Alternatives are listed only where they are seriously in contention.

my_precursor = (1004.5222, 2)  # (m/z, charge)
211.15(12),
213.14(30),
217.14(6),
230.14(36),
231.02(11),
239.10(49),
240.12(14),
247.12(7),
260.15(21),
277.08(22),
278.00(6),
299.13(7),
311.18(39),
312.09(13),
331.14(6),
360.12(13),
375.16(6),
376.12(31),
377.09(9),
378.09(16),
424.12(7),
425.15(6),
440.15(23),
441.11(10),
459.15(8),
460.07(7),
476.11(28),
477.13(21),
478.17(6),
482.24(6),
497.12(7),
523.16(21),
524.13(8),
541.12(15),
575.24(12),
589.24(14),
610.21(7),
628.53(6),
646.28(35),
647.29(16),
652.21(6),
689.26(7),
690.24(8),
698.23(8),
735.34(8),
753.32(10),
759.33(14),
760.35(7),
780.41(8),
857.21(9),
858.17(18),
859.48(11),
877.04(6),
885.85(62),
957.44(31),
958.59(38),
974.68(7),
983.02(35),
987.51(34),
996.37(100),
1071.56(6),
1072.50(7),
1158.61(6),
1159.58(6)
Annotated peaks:
213.14,b(2)
260.15,y(2)
375.16,y(3)
376.12,b(3)
377.09,b(3)+i
459.15,y(4)-NH3
476.11,y(4)
523.16,b(4)
524.13,b(4)+i
589.24,y(5)
646.28,y(6)
647.29,y(6)+i
652.21,b(5)
735.34,b(6)-H2O
753.32,b(6)
759.33,y(7)
760.35,y(7)+i
957.44,y(9)
996.37,precursor-NH3^2
1071.56,y(10)
1158.61,y(11)
ID: VIYM(ox)ETPSNPTLGITDIK, 99%
PTMs: oxidation on M4 | Monoisotopic mass: 2007.0234 Da | Taxon: Bacillus subtilis | Order not fixed by the main ion series: V1-I2, P10-T11, I17-K18

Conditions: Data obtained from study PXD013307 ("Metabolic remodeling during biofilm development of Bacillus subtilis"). Sampled organism(s): Bacillus subtilis subsp. subtilis NCIB 3610 = ATCC 6051 = DSM 10. Recorded for this sample: strain: NCIB 3610; material: pellicle biofilm cells; time: 32 h. The digestion used trypsin. Acquired with HCD fragmentation. MS2 resolution: low (0.5 m/z tolerance).